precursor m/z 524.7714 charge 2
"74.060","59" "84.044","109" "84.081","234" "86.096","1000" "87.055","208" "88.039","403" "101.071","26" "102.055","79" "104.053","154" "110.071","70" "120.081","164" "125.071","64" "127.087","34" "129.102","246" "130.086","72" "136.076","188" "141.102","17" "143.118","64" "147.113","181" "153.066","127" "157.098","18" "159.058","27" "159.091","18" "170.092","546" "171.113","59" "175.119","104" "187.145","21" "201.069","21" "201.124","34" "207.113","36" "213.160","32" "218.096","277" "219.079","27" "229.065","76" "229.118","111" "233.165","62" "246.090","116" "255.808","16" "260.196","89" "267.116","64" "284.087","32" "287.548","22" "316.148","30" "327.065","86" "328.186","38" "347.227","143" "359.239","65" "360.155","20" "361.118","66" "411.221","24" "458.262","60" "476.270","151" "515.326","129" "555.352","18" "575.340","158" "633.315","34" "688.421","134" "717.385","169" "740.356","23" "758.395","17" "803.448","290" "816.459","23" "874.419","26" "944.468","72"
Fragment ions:
ion	m/z
imm. L/I	86.096
imm. D	88.039
y7	803.448
a2	218.096
y1-H2O	129.102
imm. K-NH3	84.081
a1	87.055
y1	147.113
y5	575.340
imm. M	104.053
y4	476.270
y3	347.227
y6	688.421
b2	246.090
internal DL	229.118
imm. E-H2O	84.044
y2	260.196
imm. E	102.055
b2-NH3	229.065
y1-NH3	130.086
b3	361.118
y4-H2O	458.262
internal DLV	328.186
internal SL	201.124
internal LV	213.160
internal VES	316.148
internal MDL	360.155
Possible peptides:
1. NMDLVESLK - secure
Mods: none
Molecular formula: C44H77N11O16S
Precursor error: +1.1 ppm
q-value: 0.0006
Precursor neutral mass: 1047.528 Da

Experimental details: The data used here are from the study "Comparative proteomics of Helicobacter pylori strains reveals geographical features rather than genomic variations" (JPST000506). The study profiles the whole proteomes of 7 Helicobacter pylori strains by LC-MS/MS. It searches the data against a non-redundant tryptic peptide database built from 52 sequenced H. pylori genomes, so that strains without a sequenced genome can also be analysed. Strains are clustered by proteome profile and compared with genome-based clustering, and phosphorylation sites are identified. Conditions of this sample: organism: Helicobacter pylori. The digesting enzyme was trypsin.